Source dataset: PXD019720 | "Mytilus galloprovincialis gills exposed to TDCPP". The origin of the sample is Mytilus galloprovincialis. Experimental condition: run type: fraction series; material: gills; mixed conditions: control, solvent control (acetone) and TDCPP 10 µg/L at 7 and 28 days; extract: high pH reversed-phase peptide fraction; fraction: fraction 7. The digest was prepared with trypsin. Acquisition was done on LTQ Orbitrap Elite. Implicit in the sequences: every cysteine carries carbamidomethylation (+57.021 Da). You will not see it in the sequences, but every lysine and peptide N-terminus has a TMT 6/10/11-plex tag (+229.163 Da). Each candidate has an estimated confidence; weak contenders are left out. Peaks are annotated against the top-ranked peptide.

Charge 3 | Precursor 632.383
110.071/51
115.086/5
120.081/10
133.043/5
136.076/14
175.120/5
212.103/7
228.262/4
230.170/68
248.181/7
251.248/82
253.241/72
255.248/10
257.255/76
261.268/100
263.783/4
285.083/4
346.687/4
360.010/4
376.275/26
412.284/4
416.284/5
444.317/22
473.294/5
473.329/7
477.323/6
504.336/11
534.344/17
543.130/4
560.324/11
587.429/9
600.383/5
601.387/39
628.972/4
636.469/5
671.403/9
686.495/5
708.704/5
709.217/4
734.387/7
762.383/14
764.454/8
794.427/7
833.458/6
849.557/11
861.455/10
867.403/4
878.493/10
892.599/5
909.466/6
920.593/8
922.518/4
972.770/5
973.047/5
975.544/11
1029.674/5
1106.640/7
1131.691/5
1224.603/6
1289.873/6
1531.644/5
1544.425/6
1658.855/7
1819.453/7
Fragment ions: immonium Y (136.076); tag ion (230.170); y1+ (376.275); y2+ (504.336); b1+ (587.429); y3+ (601.387); b2+ (686.495); y4+ (764.454); b3+ (849.557); y5+ (878.493); a4+ (892.599); b4+ (920.593); y6+ (975.544); b6+ (1131.691)
Rank 1: KVYAPNYPQK
Est. probability: 99%
Bonds covered: 9 of 9 | Order not fixed by the main ion series: none